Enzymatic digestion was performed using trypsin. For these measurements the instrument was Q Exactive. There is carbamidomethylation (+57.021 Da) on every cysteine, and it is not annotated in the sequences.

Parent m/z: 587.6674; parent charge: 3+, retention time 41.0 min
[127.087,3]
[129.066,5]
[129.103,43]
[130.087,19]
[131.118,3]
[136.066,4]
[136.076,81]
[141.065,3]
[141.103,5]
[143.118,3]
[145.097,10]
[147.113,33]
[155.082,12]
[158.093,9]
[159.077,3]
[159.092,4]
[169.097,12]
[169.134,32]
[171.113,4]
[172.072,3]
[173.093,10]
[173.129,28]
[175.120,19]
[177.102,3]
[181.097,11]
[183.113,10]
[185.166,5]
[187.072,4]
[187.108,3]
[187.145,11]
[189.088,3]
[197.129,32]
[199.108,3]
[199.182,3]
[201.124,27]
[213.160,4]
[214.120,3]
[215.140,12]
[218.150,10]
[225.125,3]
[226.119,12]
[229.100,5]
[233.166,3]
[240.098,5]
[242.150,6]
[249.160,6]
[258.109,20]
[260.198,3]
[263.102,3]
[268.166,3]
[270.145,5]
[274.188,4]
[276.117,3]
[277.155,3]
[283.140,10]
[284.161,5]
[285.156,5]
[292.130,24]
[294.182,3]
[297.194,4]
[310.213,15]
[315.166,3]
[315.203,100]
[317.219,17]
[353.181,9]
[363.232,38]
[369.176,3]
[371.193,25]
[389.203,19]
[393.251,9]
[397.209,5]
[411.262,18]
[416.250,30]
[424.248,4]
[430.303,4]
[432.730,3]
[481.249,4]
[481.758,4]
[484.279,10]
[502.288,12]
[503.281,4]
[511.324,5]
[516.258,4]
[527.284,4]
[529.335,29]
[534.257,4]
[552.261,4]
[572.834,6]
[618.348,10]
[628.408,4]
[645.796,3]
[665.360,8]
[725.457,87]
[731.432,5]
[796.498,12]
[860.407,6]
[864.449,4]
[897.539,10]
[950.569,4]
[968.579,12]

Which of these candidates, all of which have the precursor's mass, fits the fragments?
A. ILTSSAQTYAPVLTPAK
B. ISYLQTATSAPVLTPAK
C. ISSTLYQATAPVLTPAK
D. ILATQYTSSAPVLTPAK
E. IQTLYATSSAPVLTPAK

Answer: C
In terms of matched b and y ions, the counts are 10 for A, 10 for B, 15 for C, 9 for D and 10 for E.

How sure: near certain, 99%
Matched peaks:
ion	m/z
y1 +K	147.11
y2 +A	218.15
y3 +P	315.20
y4 +T	416.25
y5 +L	529.34
y6 +V	628.41
y7 +P	725.46
y7++	363.23
y8 +A	796.50
y9 +T	897.54
y10 +A	968.58
b2 +IS	201.12
b4 +ST	389.20
b5 +L	502.29
b8 +YQA	864.45
y1-H2O	129.10
y1-NH3	130.09
y3-H2O	297.19
y5-H2O	511.32
y10-H2O	950.57
b2-H2O	183.11
b3-H2O	270.15
b4-H2O	371.19
b5-H2O	484.28
a2	173.13
int AP-CO	141.10
int AT-CO	145.10
int AT-H2O	155.08
int AP	169.10
int PV-CO	169.13
int TP-CO	171.11
int AT	173.09
int TP-H2O	181.10
int VL-CO	185.17
int TL-CO	187.15
int ST	189.09
int PV	197.13
int TP	199.11
int VL	213.16
int TL	215.14
int LY-CO	249.16
int APV	268.17
int LY	277.16
int YQ	292.13
int PVL	310.21
int PVLT	411.26
immonium Y	136.08